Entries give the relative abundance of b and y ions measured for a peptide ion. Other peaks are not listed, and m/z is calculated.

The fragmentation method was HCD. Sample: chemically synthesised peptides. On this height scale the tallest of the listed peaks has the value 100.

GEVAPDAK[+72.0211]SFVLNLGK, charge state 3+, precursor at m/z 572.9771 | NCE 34
- 147.113,51 = y_1
- 187.071,100 = b_2
- 204.134,47 = y_2
- 286.140,77 = b_3
- 317.218,32 = y_3
- 357.177,25 = b_4
- 431.261,38 = y_4
- 544.345,52 = y_5
- 643.414,50 = y_6
- 680.877,22 = y_12++
- 790.482,37 = y_7
- 877.514,85 = y_8
- 1077.630,23 = y_9
- 1263.694,16 = y_11

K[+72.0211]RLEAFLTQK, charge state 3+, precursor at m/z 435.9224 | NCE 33
- 147.113,77 = y_1
- 179.116,8 = b_2++
- 235.658,3 = b_3++
- 275.171,18 = y_2
- 300.179,10 = b_4++
- 335.698,4 = b_5++
- 357.224,36 = b_2
- 376.219,65 = y_3
- 470.309,29 = b_3
- 489.303,43 = y_4
- 599.351,100 = b_4
- 636.372,17 = y_5
- 670.388,85 = b_5
- 707.409,9 = y_6
- 817.457,28 = b_6
- 930.541,2 = b_7

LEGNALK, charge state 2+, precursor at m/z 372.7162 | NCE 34
- 147.113,100 = y_1
- 243.134,31 = b_2
- 260.197,4 = y_2
- 300.155,3 = b_3
- 331.234,66 = y_3
- 631.341,2 = y_6

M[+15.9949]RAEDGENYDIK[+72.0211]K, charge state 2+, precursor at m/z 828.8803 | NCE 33
- 147.113,25 = y_1
- 347.229,100 = y_2
- 460.313,23 = y_3
- 619.250,19 = b_5
- 805.315,9 = b_7
- 919.357,13 = b_8
- 1038.510,15 = y_8
- 1197.448,61 = b_10
- 1282.580,8 = y_10
- 1310.532,18 = b_11
- 1353.617,6 = y_11

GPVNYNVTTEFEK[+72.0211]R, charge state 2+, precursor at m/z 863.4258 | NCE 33
- 155.081,43 = b_2
- 175.119,20 = y_1
- 254.150,14 = b_3
- 368.193,13 = b_4
- 375.235,21 = y_2
- 504.278,8 = y_3
- 531.256,7 = b_5
- 645.299,2 = b_6
- 651.346,20 = y_4
- 744.367,2 = b_7
- 780.389,13 = y_5
- 845.415,3 = b_8
- 881.436,26 = y_6
- 946.463,2 = b_9
- 982.484,100 = y_7
- 1081.552,44 = y_8
- 1195.595,76 = y_9
- 1358.659,40 = y_10
- 1472.702,42 = y_11
- 1571.770,11 = y_12